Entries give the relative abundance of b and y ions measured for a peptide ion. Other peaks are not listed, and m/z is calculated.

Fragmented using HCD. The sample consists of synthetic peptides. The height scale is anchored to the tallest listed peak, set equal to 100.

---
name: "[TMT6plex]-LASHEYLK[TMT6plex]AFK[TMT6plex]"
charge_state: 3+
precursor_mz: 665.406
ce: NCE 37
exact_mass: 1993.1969
Mz: [319.6948,343.2543,376.2757,384.2161,414.2914,465.7478,476.3232,501.3234,523.3442,532.8652,594.3813,614.3969,638.3823,678.9182,700.9188,736.4373,747.4477,767.4249,790.9637,826.4822,930.4882,951.6392]
intensity: [12.00,45.00,100.00,15.00,31.01,14.00,16.00,26.00,42.99,15.00,56.01,35.01,18.99,14.00,29.00,18.01,16.00,37.99,31.01,42.99,13.00,17.00]
annotation: ["b(4)++","b(1)","y(1)","b(5)++","b(2)","b(6)++","y(4)++","b(3)","y(2)","y(5)++","y(3)","y(6)++","b(4)","y(7)++","b(8)++","b(9)++","y(8)++","b(5)","y(9)++","y(10)++","b(6)","y(4)"]

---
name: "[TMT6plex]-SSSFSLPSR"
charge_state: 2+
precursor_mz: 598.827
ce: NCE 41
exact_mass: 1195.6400
Mz: [175.1190,262.1510,317.2022,359.2037,404.2343,472.2878,491.2663,559.3198,638.3347,706.3882,725.3668,793.4203,838.4508,880.4523]
intensity: [68.02,3.00,17.00,33.01,15.00,10.00,34.01,10.00,50.00,9.00,100.00,10.00,27.00,16.00]
annotation: ["y(1)","y(2)","b(1)","y(3)","b(2)","y(4)","b(3)","y(5)","b(4)","y(6)","b(5)","y(7)","b(6)","y(8)"]

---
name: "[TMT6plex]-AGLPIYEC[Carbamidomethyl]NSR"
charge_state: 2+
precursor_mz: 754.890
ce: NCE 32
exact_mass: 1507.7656
Mz: [175.1190,262.1510,301.2073,358.2288,376.1939,471.3128,519.7373,536.2245,568.3656,665.2672,681.4497,828.3305,844.5130,941.4146,973.5556,1038.4673,1133.5863,1151.5514,1208.5729,1247.6292]
intensity: [16.00,5.00,23.00,50.00,4.00,83.98,2.00,24.00,6.00,6.00,36.01,14.00,15.00,5.00,20.00,100.00,4.00,8.00,28.00,4.00]
annotation: ["y(1)","y(2)","b(1)","b(2)","y(3)","b(3)","y(8)++","y(4)","b(4)","y(5)","b(5)","y(6)","b(6)","y(7)","b(7)","y(8)","b(8)","y(9)","y(10)","b(9)"]

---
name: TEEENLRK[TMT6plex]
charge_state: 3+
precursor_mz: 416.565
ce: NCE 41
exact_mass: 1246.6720
Mz: [231.0975,266.6920,323.2341,376.2757,380.2556,444.7769,509.2982,532.3768,573.8195]
intensity: [46.00,6.00,14.00,100.00,28.00,37.01,47.00,2.00,17.00]
annotation: ["b(2)","y(2)++","y(3)++","y(1)","y(4)++","y(5)++","y(6)++","y(2)","y(7)++"]

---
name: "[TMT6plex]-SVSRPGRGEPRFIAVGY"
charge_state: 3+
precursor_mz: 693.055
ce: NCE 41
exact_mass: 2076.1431
Mz: [182.0812,239.1026,317.2022,330.2055,338.1711,407.2426,416.2707,485.2932,503.3027,513.8040,578.3253,626.8516,659.4038,669.3607,709.8806,813.4780,870.4969,922.5145,1108.5786]
intensity: [100.00,93.02,50.98,32.01,11.00,10.00,47.00,16.00,27.00,11.00,34.01,18.99,14.00,10.00,21.00,29.00,24.00,85.99,18.99]
annotation: ["y(1)","y(2)","b(1)","b(4)++","y(3)","b(6)++","b(2)","b(7)++","b(3)","b(8)++","b(9)++","b(10)++","b(4)","y(6)","y(13)++","b(6)","b(14)++","y(8)","y(10)"]

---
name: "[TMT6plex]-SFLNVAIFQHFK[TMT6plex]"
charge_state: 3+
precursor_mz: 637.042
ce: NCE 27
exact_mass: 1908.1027
Mz: [330.7052,376.2757,468.2687,523.3442,524.8107,660.4031,691.3976,693.8902,767.4244,788.4617,790.4661,861.5032,935.5300,974.5872,1249.7142]
intensity: [66.65,50.00,50.00,100.00,16.66,100.00,33.33,33.33,16.66,33.33,16.66,83.35,33.33,33.33,16.66]
annotation: ["y(3)++","y(1)","y(5)++","y(2)","y(6)++","y(3)","b(4)","b(10)++","b(11)++","y(4)","b(5)","b(6)","y(5)","b(7)","b(9)"]

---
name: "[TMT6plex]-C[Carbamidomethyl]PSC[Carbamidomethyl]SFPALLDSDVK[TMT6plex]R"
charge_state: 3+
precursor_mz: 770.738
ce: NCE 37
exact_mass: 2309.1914
Mz: [175.1190,316.2263,390.2009,417.2558,631.4453,671.8983,745.4324,821.3483,833.5042,948.5312,961.0062,968.4167,1061.6152,1068.5471,1136.5066,1342.7892]
intensity: [100.00,57.13,85.69,85.69,28.56,42.85,14.28,42.85,42.85,28.56,57.13,42.85,28.56,28.56,14.28,57.13]
annotation: ["y(1)","y(3)++","b(1)","y(5)++","y(3)","y(10)++","y(11)++","b(5)","y(5)","y(6)","y(15)++","b(6)","y(7)","b(15)++","b(8)","y(10)"]